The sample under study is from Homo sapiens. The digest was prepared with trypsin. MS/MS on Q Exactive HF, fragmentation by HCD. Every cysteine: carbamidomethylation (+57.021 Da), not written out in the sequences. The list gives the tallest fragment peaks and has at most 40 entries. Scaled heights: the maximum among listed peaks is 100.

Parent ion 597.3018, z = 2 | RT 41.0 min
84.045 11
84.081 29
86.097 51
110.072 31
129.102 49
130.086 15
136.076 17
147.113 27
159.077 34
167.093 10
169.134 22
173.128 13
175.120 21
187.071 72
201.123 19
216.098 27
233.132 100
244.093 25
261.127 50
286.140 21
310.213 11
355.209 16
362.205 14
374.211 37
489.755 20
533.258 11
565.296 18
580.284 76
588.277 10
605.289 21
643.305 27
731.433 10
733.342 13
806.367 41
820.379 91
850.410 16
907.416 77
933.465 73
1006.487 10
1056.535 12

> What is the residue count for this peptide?
Peptide length = 10 residues.

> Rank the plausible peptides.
{"M[+15.9949]LLSQNESQK": "90%"}

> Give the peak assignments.
147.113 [y1], 362.205 [y3], 605.289 [y5], 733.342 [y6], 820.379 [y7], 933.465 [y8], 261.127 [b2], 374.211 [b3], 129.102 [y1-18], 130.086 [y1-17], 310.213 [b3-64], 233.132 [a2], 565.296 [prec-64(2+)], 84.045 [Imm-E-18], 84.081 [Imm-K-17], 86.097 [Imm-L/I]

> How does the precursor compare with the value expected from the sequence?
The mass error is +11.1 ppm, as the calculated m/z is 597.2952.

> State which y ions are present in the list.
y1, y3, y5, y6, y7 and y8.